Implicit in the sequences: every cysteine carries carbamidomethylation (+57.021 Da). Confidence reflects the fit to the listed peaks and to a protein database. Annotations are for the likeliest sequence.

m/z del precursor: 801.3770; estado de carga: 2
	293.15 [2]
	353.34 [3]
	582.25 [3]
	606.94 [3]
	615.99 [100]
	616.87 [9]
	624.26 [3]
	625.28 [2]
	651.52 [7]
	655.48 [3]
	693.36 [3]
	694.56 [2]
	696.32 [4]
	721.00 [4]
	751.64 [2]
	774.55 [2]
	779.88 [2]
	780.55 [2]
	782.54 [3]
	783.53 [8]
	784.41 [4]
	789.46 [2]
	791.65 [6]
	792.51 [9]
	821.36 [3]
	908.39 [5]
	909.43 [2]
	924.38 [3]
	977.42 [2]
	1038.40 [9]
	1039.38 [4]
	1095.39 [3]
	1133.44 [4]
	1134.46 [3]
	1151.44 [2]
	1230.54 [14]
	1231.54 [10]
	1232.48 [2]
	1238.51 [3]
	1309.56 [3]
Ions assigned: 582.25 [y5]; 696.32 [y6 +N]; 924.38 [y8 +DL]; 1038.40 [y9 +N]; 1151.44 [y10 +L]; 1238.51 [y11 +S]; 1309.56 [y12 +A]; 655.48 [y12^2]; 293.15 [b2 +YE]; 1133.44 [y10-H2O]; 792.51 [parent-H2O^2]; 1039.38 [y9 isotope]
Top hit: YEASLNDLNSYNAK, very high
Elemental formula: C69H104N18O26 | Matched intensity: 19% | Bond coverage: 7 of 13 | Neutral mass: 1600.739 Da | Order not shown by the fragments: Y1-E2, D7-L8, S10-K14

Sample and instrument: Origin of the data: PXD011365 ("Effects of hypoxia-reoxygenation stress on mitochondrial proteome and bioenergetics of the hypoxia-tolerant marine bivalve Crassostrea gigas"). Organism: Magallana gigas. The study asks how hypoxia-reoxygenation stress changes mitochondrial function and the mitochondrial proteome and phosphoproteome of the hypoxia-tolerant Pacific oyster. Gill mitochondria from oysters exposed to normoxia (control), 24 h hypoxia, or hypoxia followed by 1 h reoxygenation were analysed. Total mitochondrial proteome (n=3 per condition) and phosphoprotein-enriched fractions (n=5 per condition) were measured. Conditions of this sample: material: gill mitochondria; extract: phosphoprotein-enriched mitochondrial proteins. Digest: trypsin. Fragment tolerance: 0.5 m/z.